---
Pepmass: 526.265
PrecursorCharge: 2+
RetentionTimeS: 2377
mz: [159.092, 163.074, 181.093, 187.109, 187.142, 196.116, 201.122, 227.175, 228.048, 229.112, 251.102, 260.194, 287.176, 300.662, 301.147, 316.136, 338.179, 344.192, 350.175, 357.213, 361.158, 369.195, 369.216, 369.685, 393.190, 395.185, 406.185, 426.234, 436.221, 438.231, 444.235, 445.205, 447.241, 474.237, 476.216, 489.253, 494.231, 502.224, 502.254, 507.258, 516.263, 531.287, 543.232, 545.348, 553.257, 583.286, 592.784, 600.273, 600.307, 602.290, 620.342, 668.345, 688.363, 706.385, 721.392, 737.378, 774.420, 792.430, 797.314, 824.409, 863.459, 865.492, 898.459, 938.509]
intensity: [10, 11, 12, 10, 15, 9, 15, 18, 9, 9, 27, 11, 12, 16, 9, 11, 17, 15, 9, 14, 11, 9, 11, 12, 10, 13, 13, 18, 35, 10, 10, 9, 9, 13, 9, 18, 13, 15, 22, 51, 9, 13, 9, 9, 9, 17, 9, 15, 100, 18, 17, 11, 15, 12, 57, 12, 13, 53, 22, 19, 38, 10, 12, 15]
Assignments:
  436.22 y(4)
  507.26 y(5)
  620.34 y(6)
  721.39 y(7)
  792.43 y(8)
  863.46 y(9)
  489.25 y(5)-H2O
  774.42 y(8)-H2O
  357.21 int. AATL
Ranking: {"GMAATLAGTMK": "99%"}
Matched intensity: 27%
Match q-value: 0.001
Protein match: Very long-chain specific acyl-CoA dehydrogenase, mitochondrial (Acadvl, P45953)
Measured neutral mass: 1050.515 Da
Residues the ladder does not order: G1-M2, G8-K11

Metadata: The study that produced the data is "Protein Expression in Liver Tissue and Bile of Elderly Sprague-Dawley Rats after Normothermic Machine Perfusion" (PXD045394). Sample from Rattus norvegicus. Recorded for this sample: strain: Sprague-Dawley; material: liver tissue. The proteins had been digested by trypsin. Mass spectrometer used: impact II.